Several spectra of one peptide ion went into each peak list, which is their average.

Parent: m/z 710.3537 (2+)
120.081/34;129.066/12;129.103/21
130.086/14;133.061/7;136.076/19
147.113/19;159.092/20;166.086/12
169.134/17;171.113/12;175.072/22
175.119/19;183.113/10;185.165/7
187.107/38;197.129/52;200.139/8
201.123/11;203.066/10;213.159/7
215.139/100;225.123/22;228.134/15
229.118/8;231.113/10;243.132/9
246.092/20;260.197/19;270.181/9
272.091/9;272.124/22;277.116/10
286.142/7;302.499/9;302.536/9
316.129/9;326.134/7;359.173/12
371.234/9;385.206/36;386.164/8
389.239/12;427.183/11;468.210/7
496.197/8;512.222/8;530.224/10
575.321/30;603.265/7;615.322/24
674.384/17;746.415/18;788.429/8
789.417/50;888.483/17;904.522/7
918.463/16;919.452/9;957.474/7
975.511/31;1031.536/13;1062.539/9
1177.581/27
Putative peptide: ELN[Deamidated]SSVDVWELK (prob. 99%)
Mods: deamidation on N3
Molecular formula: C63H98N14O23
Theoretical neutral mass: 1418.6929 Da
Explained intensity: 42%
Bonds covered: 10 of 11
Protein: 6-phosphogluconolactonase (pgl, P52697)
Protein positions: 195-206
Protein's organism: Escherichia coli
Order taken from the database: E1-L2
Peak labels:
ion	m/z
y1-H2O	129.103
y1-NH3	130.086
y1	147.113
imm(W)	159.092
a2	215.139
b2-H2O	225.123
b2	243.132
y2	260.197
y3-H2O	371.234
y3	389.239
b4-H2O	427.183
int(DVWE)	530.224
y4	575.321
y5	674.384
y6	789.417
y7	888.483
y8	975.511
y9	1062.539
y10	1177.581

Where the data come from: The sample was prepared from Escherichia coli. Spectra were acquired by HCD fragmentation.